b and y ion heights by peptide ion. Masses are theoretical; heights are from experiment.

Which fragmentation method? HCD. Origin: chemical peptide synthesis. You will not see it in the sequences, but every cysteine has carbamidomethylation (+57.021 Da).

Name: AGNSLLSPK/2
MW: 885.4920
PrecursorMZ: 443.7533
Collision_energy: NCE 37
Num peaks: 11
129.066 21 b2
147.113 18 y1
243.109 6 b3
244.166 100 y2
330.141 4 b4
331.198 64 y3
444.282 23 y4
557.366 12 y5
644.398 16 y6
758.441 5 y7
815.462 7 y8

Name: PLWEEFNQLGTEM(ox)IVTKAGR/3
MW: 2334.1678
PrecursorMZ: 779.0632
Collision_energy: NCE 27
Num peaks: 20
211.144 48 b2
303.178 10 y3
397.223 14 b3
526.266 19 b4
532.320 14 y5
589.814 14 y11^2+
631.389 14 y6
646.356 10 y12^2+
655.309 14 b5
710.385 5 y13^2+
744.473 10 y7
767.406 19 y14^2+
802.377 5 b6
840.941 24 y15^2+
905.462 38 y16^2+
969.983 43 y17^2+
1044.479 10 b8
1063.023 100 y18^2+
1119.565 14 y19^2+
1178.620 14 y11

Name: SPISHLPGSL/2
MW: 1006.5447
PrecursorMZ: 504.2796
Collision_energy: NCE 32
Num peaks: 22
110.071 10 imm(H)
132.102 58 y1
185.092 45 b2
219.134 51 y2
276.155 6 y3
298.176 10 b3
318.179 4 b6^2+
366.706 4 b7^2+
373.208 100 y4
385.208 4 b4
395.216 19 b8^2+
438.732 8 b9^2+
460.764 37 y9^2+
486.292 18 y5
522.267 30 b5
623.351 6 y6
635.351 90 b6
710.383 27 y7
732.404 3 b7
789.425 28 b8
876.457 17 b9
920.520 3 y9

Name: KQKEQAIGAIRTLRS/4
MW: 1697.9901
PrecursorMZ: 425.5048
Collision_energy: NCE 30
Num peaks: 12
257.161 3 b2
329.542 3 y9^3+
408.756 5 y7^2+
437.267 100 y8^2+
476.283 5 y4
481.619 13 y13^3+
493.809 62 y9^2+
524.306 13 y14^3+
529.327 56 y10^2+
593.357 15 y11^2+
657.878 18 y12^2+
713.394 3 b6

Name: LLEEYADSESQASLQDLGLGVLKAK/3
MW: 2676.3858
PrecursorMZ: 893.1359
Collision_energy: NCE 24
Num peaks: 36
147.113 2 y1
218.150 5 y2
227.175 84 b2
346.245 5 y3
356.218 32 b3
449.808 2 y9^2+
459.329 5 y4
485.261 30 b4
571.351 2 y11^2+
615.419 8 y6
627.893 2 y12^2+
648.324 16 b5
671.409 6 y13^2+
706.927 6 y14^2+
719.361 10 b6
728.503 2 y7
770.956 5 y15^2+
785.524 11 y8
814.473 20 y16^2+
834.388 6 b7
878.994 15 y17^2+
898.608 11 y9
921.420 2 b8
922.510 38 y18^2+
980.023 69 y19^2+
1013.635 5 y10
1015.542 100 y20^2+
1050.463 2 b9
1097.073 76 y21^2+
1141.694 8 y11
1161.595 52 y22^2+
1226.116 91 y23^2+
1254.778 2 y12
1282.658 9 y24^2+
1341.810 5 y13
1412.847 2 y14

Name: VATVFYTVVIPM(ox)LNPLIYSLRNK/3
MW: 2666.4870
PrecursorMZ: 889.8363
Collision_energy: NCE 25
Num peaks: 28
147.113 6 y1
171.113 9 b2
261.156 8 y2
272.160 17 b3
371.229 8 b4
417.257 4 y3
447.264 3 y7^2+
518.297 9 b5
609.354 3 y10^2+
617.373 5 y5
681.361 3 b6
739.413 3 y12^2+
780.436 19 y6
787.940 100 y13^2+
844.482 45 y14^2+
893.520 6 y7
894.016 41 y15^2+
943.550 18 y16^2+
980.545 4 b9
994.074 35 y17^2+
1075.606 38 y18^2+
1103.657 15 y9
1149.140 29 y19^2+
1198.674 5 y20^2+
1217.700 14 y10
1249.198 8 y21^2+
1330.784 5 y11
1574.872 27 y13

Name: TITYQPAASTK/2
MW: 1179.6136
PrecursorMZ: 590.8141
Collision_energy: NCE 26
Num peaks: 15
215.139 48 b2
248.160 1 y2
316.187 17 b3
335.193 5 y3
351.693 2 y7^2+
406.230 3 y4
477.267 1 y5
479.250 2 b4
483.748 10 y9^2+
540.290 1 y10^2+
574.320 63 y6
607.309 3 b5
702.378 19 y7
865.441 24 y8
966.489 100 y9